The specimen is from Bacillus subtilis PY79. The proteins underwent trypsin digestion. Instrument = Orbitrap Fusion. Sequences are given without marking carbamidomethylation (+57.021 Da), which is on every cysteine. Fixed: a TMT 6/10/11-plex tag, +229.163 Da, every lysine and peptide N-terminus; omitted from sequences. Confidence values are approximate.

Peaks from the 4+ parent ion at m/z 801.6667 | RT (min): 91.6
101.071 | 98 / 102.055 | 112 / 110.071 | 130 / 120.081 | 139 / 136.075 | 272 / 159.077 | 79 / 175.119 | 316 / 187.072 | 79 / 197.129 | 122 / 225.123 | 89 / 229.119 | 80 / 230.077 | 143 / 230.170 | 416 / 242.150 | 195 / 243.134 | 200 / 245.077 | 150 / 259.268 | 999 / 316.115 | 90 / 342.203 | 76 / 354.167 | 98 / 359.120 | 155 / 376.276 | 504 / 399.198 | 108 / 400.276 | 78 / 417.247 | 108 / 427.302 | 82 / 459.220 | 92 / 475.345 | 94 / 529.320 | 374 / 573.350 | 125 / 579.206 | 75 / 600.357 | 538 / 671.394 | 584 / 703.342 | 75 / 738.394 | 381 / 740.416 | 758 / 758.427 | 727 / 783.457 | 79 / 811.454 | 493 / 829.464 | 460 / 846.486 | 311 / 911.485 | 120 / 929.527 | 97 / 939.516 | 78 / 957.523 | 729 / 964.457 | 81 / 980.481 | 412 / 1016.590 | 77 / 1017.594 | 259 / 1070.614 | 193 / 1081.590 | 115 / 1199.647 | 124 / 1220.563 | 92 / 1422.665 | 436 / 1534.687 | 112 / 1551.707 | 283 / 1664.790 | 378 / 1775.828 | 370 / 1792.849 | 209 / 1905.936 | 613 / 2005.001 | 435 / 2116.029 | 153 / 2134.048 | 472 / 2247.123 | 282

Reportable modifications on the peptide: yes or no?
None to report.

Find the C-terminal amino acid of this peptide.
Arginine, symbol R.

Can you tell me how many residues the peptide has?
The peptide has 27 residues.

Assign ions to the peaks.
101.071: Q immonium, 102.055: E immonium, 136.075: Y immonium, 159.077: internal AS, 175.119: y1, 187.072: internal EG, 225.123: internal LE-18, 229.119: internal EV, 230.170: whole tag, 242.150: internal QL, 243.134: internal LE, 245.077: internal ED, 342.203: internal LEV, 400.276: b2, 417.247: y3, 529.320: b3, 573.350: y4, 600.357: b4, 671.394: b5, 740.416: b6-18, 758.427: b6, 811.454: b7-18, 829.464: b7, 929.527: a8, 939.516: b8-18, 957.523: b8, 980.481: y7, 1070.614: b9, 1199.647: b10, 1220.563: y10-17, 1422.665: y12, 1534.687: y13-17, 1551.707: y13, 1664.790: y14, 1775.828: y15-17, 1792.849: y15, 1905.936: y16, 2005.001: y17, 2116.029: y18-18, 2134.048: y18, 2247.123: y19

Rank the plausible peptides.
- GLEAASAQLEVIQIEGQAADYEDRIER (99%)

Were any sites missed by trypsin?
Count: 1. Location: after R24.